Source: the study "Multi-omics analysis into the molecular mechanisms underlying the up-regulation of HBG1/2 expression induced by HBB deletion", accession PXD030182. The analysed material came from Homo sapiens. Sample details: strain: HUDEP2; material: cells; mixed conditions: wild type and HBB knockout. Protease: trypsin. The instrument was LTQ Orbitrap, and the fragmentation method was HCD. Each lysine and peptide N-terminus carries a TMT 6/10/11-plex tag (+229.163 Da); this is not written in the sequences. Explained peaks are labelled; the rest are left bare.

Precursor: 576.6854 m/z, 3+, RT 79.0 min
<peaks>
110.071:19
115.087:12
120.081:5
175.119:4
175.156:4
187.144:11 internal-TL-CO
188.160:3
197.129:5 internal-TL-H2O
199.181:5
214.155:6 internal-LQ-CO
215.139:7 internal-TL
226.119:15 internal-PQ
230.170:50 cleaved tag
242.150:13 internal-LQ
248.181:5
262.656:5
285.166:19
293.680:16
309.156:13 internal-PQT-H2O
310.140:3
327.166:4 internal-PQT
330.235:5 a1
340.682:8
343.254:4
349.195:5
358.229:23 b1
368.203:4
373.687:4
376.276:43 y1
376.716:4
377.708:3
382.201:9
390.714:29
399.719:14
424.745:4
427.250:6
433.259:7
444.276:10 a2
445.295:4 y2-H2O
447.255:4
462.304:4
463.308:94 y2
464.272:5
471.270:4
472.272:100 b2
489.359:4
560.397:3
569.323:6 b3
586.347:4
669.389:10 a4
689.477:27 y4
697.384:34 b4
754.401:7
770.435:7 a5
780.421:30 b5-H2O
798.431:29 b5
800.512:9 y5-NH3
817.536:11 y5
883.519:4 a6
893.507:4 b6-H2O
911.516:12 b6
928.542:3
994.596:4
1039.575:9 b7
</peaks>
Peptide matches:
1. QNPQTLQLISK	confident
Precursor error: -0.2 ppm; Backbone bonds with an ion: 9 of 10; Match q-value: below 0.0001; Taxon: Homo sapiens